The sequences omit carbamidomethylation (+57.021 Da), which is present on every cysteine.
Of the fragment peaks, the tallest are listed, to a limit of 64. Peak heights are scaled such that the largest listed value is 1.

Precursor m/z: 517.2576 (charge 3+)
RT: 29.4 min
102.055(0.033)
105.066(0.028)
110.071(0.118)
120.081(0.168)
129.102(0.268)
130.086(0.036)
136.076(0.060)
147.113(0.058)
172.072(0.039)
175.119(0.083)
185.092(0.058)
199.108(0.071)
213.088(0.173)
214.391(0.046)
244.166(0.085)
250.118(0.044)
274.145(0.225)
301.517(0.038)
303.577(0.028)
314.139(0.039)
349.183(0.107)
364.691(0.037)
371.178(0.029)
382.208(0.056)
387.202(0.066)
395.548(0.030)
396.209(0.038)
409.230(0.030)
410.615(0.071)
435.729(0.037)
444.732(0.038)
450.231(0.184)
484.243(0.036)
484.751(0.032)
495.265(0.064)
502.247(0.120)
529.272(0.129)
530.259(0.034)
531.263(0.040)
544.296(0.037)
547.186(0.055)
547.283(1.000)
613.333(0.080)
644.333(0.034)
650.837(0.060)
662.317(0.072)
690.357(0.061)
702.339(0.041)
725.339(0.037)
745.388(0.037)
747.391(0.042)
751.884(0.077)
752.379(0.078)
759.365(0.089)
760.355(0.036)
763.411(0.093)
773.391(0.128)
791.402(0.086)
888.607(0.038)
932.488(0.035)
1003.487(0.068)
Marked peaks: 175.119 -> y1 +R, 349.183 -> y3 +SS, 450.231 -> y4 +T, 547.283 -> y5 +P, 274.145 -> y5++, 662.317 -> y6 +D, 759.365 -> y7 +P, 690.357 -> b5, 791.402 -> b6 +T, 396.209 -> b6++, 444.732 -> b7++ +P, 1003.487 -> b8 +D, 502.247 -> b8++, 529.272 -> y5-H2O, 530.259 -> y5-NH3, 371.178 -> y7-H2O++, 773.391 -> b6-H2O, 387.202 -> b6-H2O++, 435.729 -> b7-H2O++, 763.411 -> a6, 185.092 -> int. PD-CO, 199.108 -> int. TP, 213.088 -> int. PD, 102.055 -> immonium E, 120.081 -> immonium F
Candidate sequences:
#1 FKREETPDPTSSR 99%
Formula: C65H104N20O24
Explained intensity: 62%
Cleavages seen: 7 of 12
Source protein: NADP-dependent oxidoreductase domain-containing protein (DPMN_009316, A0A9D4MWP2)
Protein positions: 225-237
Stretches of unproven order: F1-E5

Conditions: Taxonomy: Dreissena rostriformis bugensis. Experimental condition: material: digestive gland. Proteolysis was carried out with trypsin. Instrument of acquisition: Q Exactive HF-X.